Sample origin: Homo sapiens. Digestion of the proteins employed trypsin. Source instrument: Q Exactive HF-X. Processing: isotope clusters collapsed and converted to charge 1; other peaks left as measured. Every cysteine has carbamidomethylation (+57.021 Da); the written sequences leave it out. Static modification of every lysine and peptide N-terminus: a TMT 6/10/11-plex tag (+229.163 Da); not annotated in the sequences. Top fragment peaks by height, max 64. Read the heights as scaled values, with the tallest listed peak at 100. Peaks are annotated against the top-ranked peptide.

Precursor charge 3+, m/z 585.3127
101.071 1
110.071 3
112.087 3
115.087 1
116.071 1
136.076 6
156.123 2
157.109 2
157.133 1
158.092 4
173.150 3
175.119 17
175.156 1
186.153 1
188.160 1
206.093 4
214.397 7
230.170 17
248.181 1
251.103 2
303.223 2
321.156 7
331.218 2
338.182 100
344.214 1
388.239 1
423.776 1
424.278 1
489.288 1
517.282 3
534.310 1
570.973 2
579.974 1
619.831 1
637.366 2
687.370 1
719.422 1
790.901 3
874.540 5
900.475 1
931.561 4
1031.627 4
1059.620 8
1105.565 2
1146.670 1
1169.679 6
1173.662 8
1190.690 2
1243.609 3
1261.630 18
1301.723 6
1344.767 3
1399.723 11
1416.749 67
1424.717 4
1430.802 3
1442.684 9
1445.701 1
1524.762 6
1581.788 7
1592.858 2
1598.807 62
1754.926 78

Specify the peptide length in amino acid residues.
Peptide length = 11 residues.

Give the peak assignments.
y1 (175.119) | y2 (338.182) | b1 (331.218) | b2 (388.239) | b3 (517.282) | b4 (874.540) | b5 (931.561) | b6 (1059.620) | b7 (1173.662) | b8 (1301.723) | b9 (1416.749) | y1-H2O (157.109) | y1-NH3 (158.092) | y2-NH3 (321.156) | b9-NH3 (1399.723) | a1 (303.223) | a3 (489.288) | a6 (1031.627) | immonium Q (101.071) | immonium R-NH3 (112.087) | immonium Y (136.076) | whole tag (230.170)

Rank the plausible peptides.
TGEKGQNQDYR
Posterior probability: 0.99

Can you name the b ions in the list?
b1, b2, b3, b4, b5, b6, b7, b8 and b9.

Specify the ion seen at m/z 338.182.
You are looking at y2 at m/z 338.182, which corresponds to the last 2 residues (YR), charge 1+.